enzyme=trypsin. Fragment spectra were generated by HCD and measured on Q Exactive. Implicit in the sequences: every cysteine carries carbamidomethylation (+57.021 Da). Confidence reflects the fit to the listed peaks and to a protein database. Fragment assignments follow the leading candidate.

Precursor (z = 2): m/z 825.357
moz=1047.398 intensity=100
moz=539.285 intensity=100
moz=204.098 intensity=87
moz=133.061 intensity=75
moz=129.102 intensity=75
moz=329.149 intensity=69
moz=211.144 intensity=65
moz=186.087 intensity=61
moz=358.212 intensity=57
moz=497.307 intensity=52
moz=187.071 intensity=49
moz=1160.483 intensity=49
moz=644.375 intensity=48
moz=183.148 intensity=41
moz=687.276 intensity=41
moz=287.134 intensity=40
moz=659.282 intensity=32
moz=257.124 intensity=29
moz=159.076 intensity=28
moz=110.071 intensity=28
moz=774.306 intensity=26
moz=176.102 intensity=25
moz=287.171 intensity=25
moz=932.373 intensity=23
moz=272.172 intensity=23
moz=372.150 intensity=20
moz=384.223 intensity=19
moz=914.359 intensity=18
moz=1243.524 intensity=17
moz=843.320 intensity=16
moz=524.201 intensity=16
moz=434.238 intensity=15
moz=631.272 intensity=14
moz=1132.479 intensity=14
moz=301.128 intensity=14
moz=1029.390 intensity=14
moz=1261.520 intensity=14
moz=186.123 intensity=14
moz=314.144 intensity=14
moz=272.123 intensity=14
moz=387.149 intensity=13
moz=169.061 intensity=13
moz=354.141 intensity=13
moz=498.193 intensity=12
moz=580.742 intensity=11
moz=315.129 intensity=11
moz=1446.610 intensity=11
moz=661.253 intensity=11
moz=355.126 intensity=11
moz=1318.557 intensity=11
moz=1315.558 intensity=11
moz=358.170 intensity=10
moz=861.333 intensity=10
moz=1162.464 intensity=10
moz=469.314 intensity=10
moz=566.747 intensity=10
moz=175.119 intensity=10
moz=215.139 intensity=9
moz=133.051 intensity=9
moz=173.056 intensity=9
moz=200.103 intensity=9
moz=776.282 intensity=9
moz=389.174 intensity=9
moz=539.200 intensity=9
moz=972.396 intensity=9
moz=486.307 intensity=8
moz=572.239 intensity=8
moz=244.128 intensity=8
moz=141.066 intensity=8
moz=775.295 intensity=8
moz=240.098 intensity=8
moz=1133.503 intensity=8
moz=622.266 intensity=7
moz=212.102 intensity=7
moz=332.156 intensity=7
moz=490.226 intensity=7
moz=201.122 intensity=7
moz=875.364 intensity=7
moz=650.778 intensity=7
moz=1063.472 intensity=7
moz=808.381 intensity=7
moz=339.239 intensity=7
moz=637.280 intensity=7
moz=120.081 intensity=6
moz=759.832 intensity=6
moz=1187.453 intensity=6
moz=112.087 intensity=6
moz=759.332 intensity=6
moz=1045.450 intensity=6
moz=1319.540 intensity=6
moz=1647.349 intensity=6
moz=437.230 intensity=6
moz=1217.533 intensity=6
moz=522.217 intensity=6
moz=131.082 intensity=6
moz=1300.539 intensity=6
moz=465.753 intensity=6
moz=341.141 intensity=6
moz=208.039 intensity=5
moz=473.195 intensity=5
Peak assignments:
- immonium H, 110.071
- y1, 133.061
- b2, 173.056
- y2-H2O, 186.087
- y2-NH3, 187.071
- y2, 204.098
- a3, 244.128
- internal-GQA, 257.124
- b3, 272.123
- internal-TGQ, 287.134
- y3-H2O, 314.144
- y3-NH3, 315.129
- y3, 332.156
- internal-TGQA, 358.170
- y4-NH3, 372.150
- b4, 387.149
- y4, 389.174
- y5-NH3, 473.195
- y5, 490.226
- b10 2+, 524.201
- b11 2+, 580.742
- b12-H2O 2+, 622.266
- b12 2+, 631.272
- b13-H2O 2+, 650.778
- a6, 659.282
- b6, 687.276
- b15 2+, 759.332
- b15 2+ isotope, 759.832
- b7, 774.306
- b8-H2O, 843.320
- b8, 861.333
- b9-H2O, 914.359
- b9, 932.373
- b10-H2O, 1029.390
- b10, 1047.398
- b11, 1160.483
- b12-H2O, 1243.524
- b12, 1261.520
- b13-H2O, 1300.539
- b13, 1318.557
- b14, 1446.610
Proposed peptide: DGVDYHSSADLTGQAN (0.99)
PTMs: none
Molecular formula: C67H100N20O29
Explained intensity: 48%
Cleavages seen: 13 of 15
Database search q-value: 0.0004
Measured neutral mass: 1648.699 Da
Termini: one end was not made by the enzyme
Residues the ladder does not order: D1-G2, Y5-H6